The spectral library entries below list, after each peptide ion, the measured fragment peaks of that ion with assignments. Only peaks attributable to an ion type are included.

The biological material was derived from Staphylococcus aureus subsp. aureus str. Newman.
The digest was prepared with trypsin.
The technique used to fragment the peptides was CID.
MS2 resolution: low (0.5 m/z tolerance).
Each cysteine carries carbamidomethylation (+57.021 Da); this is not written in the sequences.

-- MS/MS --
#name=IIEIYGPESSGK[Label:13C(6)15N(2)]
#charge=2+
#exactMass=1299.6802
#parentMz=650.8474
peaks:
199.2  80 a2
227.1  116 b2
356.2  281 b3
386.3  36 y4
441.3  110 a4
469.3  248 b4
594.3  82 y6-H2O or y11(2+)
604.4  101 a5
612.3  194 y6
614.4  46 b5-H2O
632.5  581 b5
633.5  80 b5 M+1
641.6  1000 prec-H2O(2+)
669.4  933 y7
689.4  126 b6
832.4  907 y8
833.5  43 y8 M+1
945.5  297 y9
1002.5  27 b9
1074.5  604 y10
How sure: almost certain, 99%

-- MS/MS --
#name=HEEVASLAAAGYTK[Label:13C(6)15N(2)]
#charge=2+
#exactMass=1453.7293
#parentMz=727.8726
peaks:
249.1  105 b2-H2O
267.1  280 b2
378.2  281 b3-H2O
396.2  169 b3
419.3  72 y3
467.3  98 a4
476.3  124 y4
495.2  294 b4
547.4  190 y5
566.3  209 b5
618.4  165 y6
653.3  101 b6
689.4  372 y7
718.8  604 prec-H2O(2+)
748.5  71 b7-H2O
766.5  130 b7
802.7  198 y8
837.5  193 b8
889.6  395 y9
890.6  106 y9 M+1
908.5  167 b9
960.6  831 y10
979.5  165 b10
1036.6  131 b11
1059.7  580 y11
1060.7  88 y11 M+1
1170.7  71 y12-H2O
1188.8  1000 y12
1189.8  132 y12 M+1
1199.8  105 b12
1299.8  53 y13-H2O
1317.9  474 y13
1318.7  85 y13 M+1
How sure: almost certain, 99%

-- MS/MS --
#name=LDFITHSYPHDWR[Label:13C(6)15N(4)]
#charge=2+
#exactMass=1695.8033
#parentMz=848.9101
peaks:
371.2  499 y2
376.2  60 b3
554.3  58 y8(2+)
590.4  56 b5
604.9  141 y9(2+)
623.4  55 y4
709.4  84 b6-H2O
720.4  628 y5
727.4  147 b6
728.5  54 b6 M+1
734.9  588 y11(2+)
796.5  86 b7-H2O
814.6  164 b7
815.7  57 b7 M+1
839.6  571 prec-H2O(2+)
883.4  265 y6
949.5  77 a8
959.6  237 b8-H2O
970.5  542 y7
971.5  65 y7 M+1
977.5  324 b8
1107.6  357 y8
1208.6  225 y9
1211.7  68 b10
1308.6  117 b11-H2O
1326.7  1000 b11
1327.8  76 b11 M+1
How sure: almost certain, 99%

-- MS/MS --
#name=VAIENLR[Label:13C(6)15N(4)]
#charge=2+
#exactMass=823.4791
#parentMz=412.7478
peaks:
143.2  79 a2
171.1  178 b2
185.2  40 y1
284.1  67 b3
298.3  21 y2
327.7  399 y5(2+)
363.2  37 y6(2+)
394.3  34 y3-H2O
541.4  372 y4
654.5  1000 y5
725.5  138 y6
How sure: almost certain, 98%

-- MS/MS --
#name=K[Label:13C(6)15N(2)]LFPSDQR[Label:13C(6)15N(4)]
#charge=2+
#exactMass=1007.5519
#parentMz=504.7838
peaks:
232.2  37 b2-H2O
250.2  47 b2
295.2  59 y2-H2O
313.2  842 y2
379.3  142 b3-H2O
380.1  42 b3-H2O M+1
397.3  198 b3
476.3  108 b4-H2O
495.5  786 prec-H2O(2+)
612.3  542 y5
613.2  57 y5 M+1
696.4  1000 b6
697.4  62 b6 M+1
759.4  507 y6
760.4  50 y6 M+1
872.5  297 y7
873.5  44 y7 M+1
How sure: almost certain, 98%